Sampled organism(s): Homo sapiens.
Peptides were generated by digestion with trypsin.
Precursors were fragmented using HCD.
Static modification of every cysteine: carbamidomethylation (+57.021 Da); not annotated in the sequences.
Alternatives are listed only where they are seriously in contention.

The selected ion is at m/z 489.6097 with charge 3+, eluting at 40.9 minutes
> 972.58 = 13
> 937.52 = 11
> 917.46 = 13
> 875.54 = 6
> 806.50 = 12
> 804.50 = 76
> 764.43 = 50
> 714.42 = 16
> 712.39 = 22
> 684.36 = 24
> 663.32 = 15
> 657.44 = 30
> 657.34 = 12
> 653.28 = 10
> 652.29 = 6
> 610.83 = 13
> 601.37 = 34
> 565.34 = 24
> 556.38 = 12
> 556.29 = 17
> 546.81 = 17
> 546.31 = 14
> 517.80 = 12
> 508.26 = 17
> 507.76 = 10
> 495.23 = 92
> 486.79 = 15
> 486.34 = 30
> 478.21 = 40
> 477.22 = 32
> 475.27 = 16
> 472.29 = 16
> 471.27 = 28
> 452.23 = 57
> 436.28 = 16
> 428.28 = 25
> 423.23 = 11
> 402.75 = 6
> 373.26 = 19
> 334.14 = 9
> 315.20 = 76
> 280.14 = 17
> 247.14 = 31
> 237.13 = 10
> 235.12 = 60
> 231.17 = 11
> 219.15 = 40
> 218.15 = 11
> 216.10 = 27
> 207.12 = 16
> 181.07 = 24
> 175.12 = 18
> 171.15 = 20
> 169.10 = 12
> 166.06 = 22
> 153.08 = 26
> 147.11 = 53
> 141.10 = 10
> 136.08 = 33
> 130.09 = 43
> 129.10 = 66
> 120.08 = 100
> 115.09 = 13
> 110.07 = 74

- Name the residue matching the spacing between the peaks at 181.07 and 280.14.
  Spacing 99.07 -> valine (V), residue mass 99.07.

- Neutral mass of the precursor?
  1465.807 Da, calculated as (m/z − 1.00728) × 3.

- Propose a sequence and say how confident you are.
  * (+43.01)-HVTNPAFTKLPAK	firm, 99%

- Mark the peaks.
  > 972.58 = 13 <y9>
> 937.52 = 11 <n/a>
> 917.46 = 13 <n/a>
> 875.54 = 6 <y8>
> 806.50 = 12 <n/a>
> 804.50 = 76 <y7>
> 764.43 = 50 <n/a>
> 714.42 = 16 <n/a>
> 712.39 = 22 <n/a>
> 684.36 = 24 <n/a>
> 663.32 = 15 <b6>
> 657.44 = 30 <y6>
> 657.34 = 12 <n/a>
> 653.28 = 10 <n/a>
> 652.29 = 6 <n/a>
> 610.83 = 13 <n/a>
> 601.37 = 34 <n/a>
> 565.34 = 24 <n/a>
> 556.38 = 12 <y5>
> 556.29 = 17 <n/a>
> 546.81 = 17 <n/a>
> 546.31 = 14 <n/a>
> 517.80 = 12 <n/a>
> 508.26 = 17 <n/a>
> 507.76 = 10 <n/a>
> 495.23 = 92 <b4>
> 486.79 = 15 <y9++>
> 486.34 = 30 <n/a>
> 478.21 = 40 <b4-NH3>
> 477.22 = 32 <b4-H2O>
> 475.27 = 16 <n/a>
> 472.29 = 16 <n/a>
> 471.27 = 28 <n/a>
> 452.23 = 57 <n/a>
> 436.28 = 16 <n/a>
> 428.28 = 25 <y4>
> 423.23 = 11 <n/a>
> 402.75 = 6 <y7++>
> 373.26 = 19 <n/a>
> 334.14 = 9 <n/a>
> 315.20 = 76 <y3>
> 280.14 = 17 <b2>
> 247.14 = 31 <n/a>
> 237.13 = 10 <n/a>
> 235.12 = 60 <n/a>
> 231.17 = 11 <n/a>
> 219.15 = 40 <n/a>
> 218.15 = 11 <y2>
> 216.10 = 27 <TN internal>
> 207.12 = 16 <n/a>
> 181.07 = 24 <b1>
> 175.12 = 18 <n/a>
> 171.15 = 20 <n/a>
> 169.10 = 12 <PA internal>
> 166.06 = 22 <n/a>
> 153.08 = 26 <a1>
> 147.11 = 53 <y1>
> 141.10 = 10 <PA-CO internal>
> 136.08 = 33 <n/a>
> 130.09 = 43 <y1-NH3>
> 129.10 = 66 <y1-H2O>
> 120.08 = 100 <Imm-F>
> 115.09 = 13 <n/a>
> 110.07 = 74 <Imm-H>